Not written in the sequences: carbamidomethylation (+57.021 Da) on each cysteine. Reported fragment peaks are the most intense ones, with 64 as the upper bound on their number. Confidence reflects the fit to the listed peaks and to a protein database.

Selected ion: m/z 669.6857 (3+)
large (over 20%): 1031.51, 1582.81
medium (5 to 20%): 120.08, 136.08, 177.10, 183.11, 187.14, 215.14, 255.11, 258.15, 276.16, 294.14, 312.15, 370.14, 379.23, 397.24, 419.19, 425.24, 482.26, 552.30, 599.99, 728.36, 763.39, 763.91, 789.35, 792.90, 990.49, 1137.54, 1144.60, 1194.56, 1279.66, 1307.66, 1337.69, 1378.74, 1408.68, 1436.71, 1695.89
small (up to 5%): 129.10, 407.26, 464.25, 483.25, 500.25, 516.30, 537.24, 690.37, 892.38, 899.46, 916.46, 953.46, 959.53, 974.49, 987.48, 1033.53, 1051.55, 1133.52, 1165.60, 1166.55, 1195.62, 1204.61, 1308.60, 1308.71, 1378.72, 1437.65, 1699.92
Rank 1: (pyro)-QVTLGFVDLLRDDYIEK (confidence 0.99)
PTMs: cyclisation to pyroglutamate on the N-terminus; Precursor error: -0.4 ppm; Backbone bonds with an ion: 8 of 16; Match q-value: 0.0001; Stretches of unproven order: Q1-T3, D8-L9, L10-D13, Y14-I15, E16-K17
Ions assigned: 129.10 is y1-H2O, 136.08 is imm Y, 187.14 is int TL-CO, 215.14 is int TL, 258.15 is y2-H2O, 276.16 is y2, 294.14 is b3-H2O, 312.15 is b3, 419.19 is int GFVD, 425.24 is b4, 464.25 is b5-H2O, 482.26 is b5, 500.25 is int LRDD, 552.30 is y4, 763.39 is y12++, 1033.53 is y8-H2O, 1051.55 is y8, 1279.66 is y10, 1378.72 is y11, 1582.81 is y13, 1695.89 is y14

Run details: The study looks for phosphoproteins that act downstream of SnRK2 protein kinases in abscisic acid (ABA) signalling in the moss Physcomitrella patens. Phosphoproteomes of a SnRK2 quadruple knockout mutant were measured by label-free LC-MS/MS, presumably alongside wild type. Conditions of this sample: organism: Physcomitrella patens. Proteolytic enzyme: trypsin. The experiment used TripleTOF 5600 as its mass spectrometer.